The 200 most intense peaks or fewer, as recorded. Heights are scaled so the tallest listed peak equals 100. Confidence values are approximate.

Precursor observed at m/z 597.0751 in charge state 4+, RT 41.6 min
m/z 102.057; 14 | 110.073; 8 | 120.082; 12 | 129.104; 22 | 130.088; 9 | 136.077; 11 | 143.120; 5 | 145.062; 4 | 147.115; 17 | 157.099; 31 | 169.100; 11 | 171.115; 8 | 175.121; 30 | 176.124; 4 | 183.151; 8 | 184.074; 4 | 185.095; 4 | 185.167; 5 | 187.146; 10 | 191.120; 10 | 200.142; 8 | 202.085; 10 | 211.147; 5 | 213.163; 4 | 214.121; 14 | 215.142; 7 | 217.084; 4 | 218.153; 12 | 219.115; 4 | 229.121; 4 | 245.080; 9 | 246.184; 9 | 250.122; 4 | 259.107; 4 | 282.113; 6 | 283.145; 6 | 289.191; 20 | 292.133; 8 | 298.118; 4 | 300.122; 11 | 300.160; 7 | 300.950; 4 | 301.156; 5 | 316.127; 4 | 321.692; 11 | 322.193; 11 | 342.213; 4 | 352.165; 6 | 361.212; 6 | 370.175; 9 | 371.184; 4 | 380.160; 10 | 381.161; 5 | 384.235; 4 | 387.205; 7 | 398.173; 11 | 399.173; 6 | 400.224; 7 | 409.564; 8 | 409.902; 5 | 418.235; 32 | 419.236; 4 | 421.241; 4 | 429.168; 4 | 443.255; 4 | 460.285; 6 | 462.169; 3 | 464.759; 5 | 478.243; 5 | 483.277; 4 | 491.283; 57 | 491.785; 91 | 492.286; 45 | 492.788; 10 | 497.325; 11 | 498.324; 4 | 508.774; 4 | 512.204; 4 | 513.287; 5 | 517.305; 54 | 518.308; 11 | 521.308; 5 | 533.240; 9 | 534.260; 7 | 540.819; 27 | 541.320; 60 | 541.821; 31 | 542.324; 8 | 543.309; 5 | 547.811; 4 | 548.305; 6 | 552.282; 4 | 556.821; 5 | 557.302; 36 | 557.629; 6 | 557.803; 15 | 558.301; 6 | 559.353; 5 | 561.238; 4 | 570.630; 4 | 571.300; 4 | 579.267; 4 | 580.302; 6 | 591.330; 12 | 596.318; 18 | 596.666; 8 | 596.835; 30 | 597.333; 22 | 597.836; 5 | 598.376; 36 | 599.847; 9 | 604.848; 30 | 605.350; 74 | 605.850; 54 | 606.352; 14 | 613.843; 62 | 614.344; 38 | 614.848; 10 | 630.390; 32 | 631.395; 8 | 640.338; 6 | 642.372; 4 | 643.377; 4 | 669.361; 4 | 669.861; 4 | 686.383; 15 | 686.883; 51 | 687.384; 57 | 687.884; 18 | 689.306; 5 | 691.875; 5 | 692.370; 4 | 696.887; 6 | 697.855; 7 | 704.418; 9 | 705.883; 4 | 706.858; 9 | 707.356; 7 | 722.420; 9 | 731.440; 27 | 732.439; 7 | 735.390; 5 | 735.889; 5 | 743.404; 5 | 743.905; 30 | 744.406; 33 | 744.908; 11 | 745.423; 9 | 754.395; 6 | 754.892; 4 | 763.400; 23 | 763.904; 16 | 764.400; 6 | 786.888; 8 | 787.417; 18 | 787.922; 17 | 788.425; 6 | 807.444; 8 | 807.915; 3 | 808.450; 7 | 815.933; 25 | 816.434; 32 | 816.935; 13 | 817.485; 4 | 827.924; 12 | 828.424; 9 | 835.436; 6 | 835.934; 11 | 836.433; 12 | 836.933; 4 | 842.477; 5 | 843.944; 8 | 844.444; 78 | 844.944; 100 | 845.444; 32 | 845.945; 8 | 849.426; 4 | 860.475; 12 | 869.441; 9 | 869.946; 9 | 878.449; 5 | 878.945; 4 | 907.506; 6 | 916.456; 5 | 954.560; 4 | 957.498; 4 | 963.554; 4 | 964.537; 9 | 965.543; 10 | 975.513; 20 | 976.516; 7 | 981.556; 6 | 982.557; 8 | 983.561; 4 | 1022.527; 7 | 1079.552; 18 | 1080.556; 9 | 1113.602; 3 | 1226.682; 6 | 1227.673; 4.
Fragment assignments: 102.057 (immonium E), 110.073 (immonium H), 129.104 (y1-H2O), 130.088 (y1-NH3), 147.115 (y1), 183.151 (a2), 200.142 (y2-H2O), 211.147 (b2), 218.153 (y2), 282.113 (internal PSD-H2O), 283.145 (internal ANP), 289.191 (y3), 300.122 (internal PSD), 300.160 (internal VEA), 370.175 (internal SANP), 400.224 (y4-H2O), 409.564 (b12^3), 409.902 (b12^3+i), 418.235 (y4), 419.236 (y4+i), 429.168 (internal PSDE), 443.255 (internal ETLV), 517.305 (y5), 518.308 (y5+i), 547.811 (b11-H2O^2), 552.282 (b16^3), 556.821 (b11^2), 571.300 (y11-H2O^2), 580.302 (y11^2), 591.330 (b6), 613.843 (b12^2), 614.344 (b12^2+i), 614.848 (b12^2+2i), 630.390 (y6), 631.395 (y6+i), 696.887 (b14-H2O^2), 704.418 (b7), 705.883 (b14^2), 731.440 (y7), 732.439 (y7+i), 754.395 (b15-H2O^2), 754.892 (b15-H2O^2+i), 763.400 (b15^2), 763.904 (b15^2+i), 764.400 (b15^2+2i), 827.924 (b16^2), 828.424 (b16^2+i), 842.477 (y8-H2O), 860.475 (y8), 869.441 (b17-H2O^2), 869.946 (b17-H2O^2+i), 878.449 (b17^2), 878.945 (b17^2+i), 954.560 (b9), 957.498 (y9-H2O), 975.513 (y9), 976.516 (y9+i), 1079.552 (y21-NH3^2), 1226.682 (b12)
Candidates:
1. IPGSHVIIHSANPSDETLVEAAK (99%)
Molecular formula: C104H169N29O35
Calculated mass: 2384.2336 Da
Precursor error: +15.8 ppm
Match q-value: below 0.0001
Stretches of unproven order: I1-P2, G3-V6, I8-H9, S10-A11, P13-S14
Looks chimeric with: VGGSNYQVPIEVRPDR, 3+, precursor 595.99. Ions: 157.099 (b2), 175.121 (y1), 214.121 (b3), 301.156 (b4), 387.205 (y3), 543.309 (y4), 642.372 (y5), 981.556 (y8)

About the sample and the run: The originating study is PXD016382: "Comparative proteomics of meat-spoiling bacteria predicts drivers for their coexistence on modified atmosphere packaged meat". Conditions of this sample: material: bacterial cells; medium: meat simulation medium; time: exponential growth phase. The enzyme used for digestion was trypsin. Acquisition: HCD on Q Exactive HF-X.